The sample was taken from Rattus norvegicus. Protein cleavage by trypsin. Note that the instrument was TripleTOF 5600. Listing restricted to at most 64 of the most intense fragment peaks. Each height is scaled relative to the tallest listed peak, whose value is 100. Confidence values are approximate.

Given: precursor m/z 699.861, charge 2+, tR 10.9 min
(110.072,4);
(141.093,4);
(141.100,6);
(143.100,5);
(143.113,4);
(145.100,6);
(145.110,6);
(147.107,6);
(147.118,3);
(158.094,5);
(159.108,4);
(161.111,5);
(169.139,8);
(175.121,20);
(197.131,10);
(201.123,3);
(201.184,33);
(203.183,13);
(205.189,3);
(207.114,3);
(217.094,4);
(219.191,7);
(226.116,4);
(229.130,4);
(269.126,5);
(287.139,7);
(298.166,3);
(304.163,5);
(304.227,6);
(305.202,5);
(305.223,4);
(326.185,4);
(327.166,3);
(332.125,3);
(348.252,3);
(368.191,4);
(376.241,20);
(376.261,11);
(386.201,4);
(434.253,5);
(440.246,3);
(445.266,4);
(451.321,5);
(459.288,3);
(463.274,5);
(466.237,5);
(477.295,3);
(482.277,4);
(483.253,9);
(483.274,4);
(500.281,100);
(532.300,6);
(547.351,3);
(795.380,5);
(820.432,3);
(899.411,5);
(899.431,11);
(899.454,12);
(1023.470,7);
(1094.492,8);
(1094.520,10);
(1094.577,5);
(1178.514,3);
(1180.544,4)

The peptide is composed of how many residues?
10 amino acid residues.

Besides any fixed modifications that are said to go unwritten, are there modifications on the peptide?
Yes, specifically an iTRAQ 8-plex tag on the N-terminus.

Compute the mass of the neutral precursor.
1397.707 Da, found by subtracting 1.00728 from the m/z and multiplying the difference by 2.

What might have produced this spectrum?
[+304.2054]-ASSFSDPVER - 0.99

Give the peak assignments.
158.094 [y1-NH3] | 175.121 [y1] | 287.139 [y2-NH3] | 304.163 [y2] | 348.252 [a1] | 386.201 [y3-NH3] | 445.266 [b2-H2O] | 463.274 [b2] | 482.277 [y4-H2O] | 483.253 [y4-NH3] | 500.281 [y4] | 532.300 [b3-H2O] | 899.431 [b6] | 1023.470 [y9]

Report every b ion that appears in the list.
b2 and b6.

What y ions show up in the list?
y1, y2, y4 and y9.

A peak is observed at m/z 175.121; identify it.
m/z 175.121 = y1; the last residue (R), charge 1+.

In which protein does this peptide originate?
Oxysterol-binding protein-related protein 1 (Osbpl1a, Q8K4M9), residues 593 to 602.